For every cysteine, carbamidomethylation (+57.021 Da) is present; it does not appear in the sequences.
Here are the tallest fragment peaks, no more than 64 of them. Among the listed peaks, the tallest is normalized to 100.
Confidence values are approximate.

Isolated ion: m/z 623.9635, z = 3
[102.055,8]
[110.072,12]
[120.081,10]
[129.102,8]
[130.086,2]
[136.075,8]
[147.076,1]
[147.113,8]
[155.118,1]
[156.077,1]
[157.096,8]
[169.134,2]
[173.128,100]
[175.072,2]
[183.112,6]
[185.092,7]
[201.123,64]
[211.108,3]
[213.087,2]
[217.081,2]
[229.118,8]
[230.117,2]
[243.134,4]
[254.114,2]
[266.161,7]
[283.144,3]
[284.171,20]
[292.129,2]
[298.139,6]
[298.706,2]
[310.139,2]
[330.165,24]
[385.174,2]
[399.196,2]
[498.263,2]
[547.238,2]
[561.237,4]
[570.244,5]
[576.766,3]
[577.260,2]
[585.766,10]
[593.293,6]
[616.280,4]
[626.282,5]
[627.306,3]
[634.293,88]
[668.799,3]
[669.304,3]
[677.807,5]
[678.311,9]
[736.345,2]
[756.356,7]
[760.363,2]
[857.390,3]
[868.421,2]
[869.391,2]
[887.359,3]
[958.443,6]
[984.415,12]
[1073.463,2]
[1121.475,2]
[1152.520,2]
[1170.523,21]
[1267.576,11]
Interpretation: SLEVSSPPDTTEEVDHK
Probability correct: 99%
Alternative assignments: -
Mods: none
Molecular formula: C78H124N20O33
Calculated mass: 1868.8640 Da
Precursor mass error: +2.5 ppm
Intensity explained: 83%
Taxon: Homo sapiens
Measured neutral mass: 1868.869 Da
Residues the ladder does not order: S1-L2, V4-S5
Annotated peaks:
- y1+, 147.11
- y2+, 284.17
- y3+, 399.20
- y4+, 498.26
- y5+, 627.31
- y6+, 756.36
- y7+, 857.39
- y8+, 958.44
- y9+, 1073.46
- y10+, 1170.52
- y10++, 585.77
- y11+, 1267.58
- y11++, 634.29
- y12++, 677.81
- b2+, 201.12
- b3+, 330.17
- y1-H2O+, 129.10
- y1-NH3+, 130.09
- y2-H2O+, 266.16
- y10-H2O+, 1152.52
- y10-H2O++, 576.77
- y10-NH3++, 577.26
- y12-H2O++, 668.80
- y12-NH3++, 669.30
- b2-H2O+, 183.11
- a2+, 173.13
- int. SS-CO, 147.08
- int. SP-CO, 157.10
- int. SS, 175.07
- int. SP, 185.09
- int. EV-H2O, 211.11
- int. PD, 213.09
- int. DT, 217.08
- int. EV, 229.12
- int. LE, 243.13
- int. PPD, 310.14
- E immonium, 102.06
- H immonium, 110.07

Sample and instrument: Sample organism: Homo sapiens. Recorded for this sample: method: Q Exactive, LC-MS/MS. Ions fragmented via HCD.